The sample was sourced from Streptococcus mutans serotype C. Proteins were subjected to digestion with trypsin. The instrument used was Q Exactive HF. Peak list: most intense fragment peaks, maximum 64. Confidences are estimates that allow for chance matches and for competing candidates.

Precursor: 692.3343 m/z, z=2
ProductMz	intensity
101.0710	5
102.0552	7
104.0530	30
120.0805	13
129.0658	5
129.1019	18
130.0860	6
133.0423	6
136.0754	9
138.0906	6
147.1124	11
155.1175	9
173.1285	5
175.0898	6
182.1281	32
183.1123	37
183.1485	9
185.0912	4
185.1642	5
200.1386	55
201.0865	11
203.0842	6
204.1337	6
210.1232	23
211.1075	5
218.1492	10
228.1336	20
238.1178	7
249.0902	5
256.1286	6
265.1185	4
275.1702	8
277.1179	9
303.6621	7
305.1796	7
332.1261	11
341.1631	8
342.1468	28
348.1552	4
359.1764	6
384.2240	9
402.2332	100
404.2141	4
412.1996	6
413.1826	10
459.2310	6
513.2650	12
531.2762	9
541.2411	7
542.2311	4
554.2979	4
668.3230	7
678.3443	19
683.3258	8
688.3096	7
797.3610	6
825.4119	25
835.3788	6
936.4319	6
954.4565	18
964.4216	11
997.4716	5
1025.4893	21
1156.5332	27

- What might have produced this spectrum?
  #1 QVMAEFFEPSAK [0.99]

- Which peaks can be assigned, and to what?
  101.0710	a1
102.0552	immonium E
104.0530	immonium M
120.0805	immonium F
129.1019	y1-H2O
130.0860	y1-NH3
147.1124	y1
175.0898	MA-CO internal
185.0912	PS internal
200.1386	a2
201.0865	AE internal
203.0842	MA internal
210.1232	b2-H2O
211.1075	b2-NH3
218.1492	y2
228.1336	b2
238.1178	PSA-H2O internal
256.1286	PSA internal
277.1179	EF internal
305.1796	y3
332.1261	MAE internal
341.1631	b3-H2O
342.1468	b3-NH3
348.1552	AEF internal
359.1764	b3
384.2240	y4-H2O
402.2332	y4
412.1996	b4-H2O
413.1826	b4-NH3
513.2650	y5-H2O
531.2762	y5
541.2411	b5-H2O
542.2311	b5-NH3
678.3443	y6
683.3258	precursor-H2O²⁺
688.3096	b6-H2O
825.4119	y7
835.3788	b7-H2O
954.4565	y8
964.4216	b8-H2O
1025.4893	y9
1156.5332	y10
Apparently also in the isolation window: M(+15.99)TPILC(+57.02)C(+57.02)GESLETYEAGK, charge 3, m/z 692.31; its peaks: y2 204.1337, b2 249.0902, y3 275.1702, y4 404.2141, y6 668.3230, y7 797.3610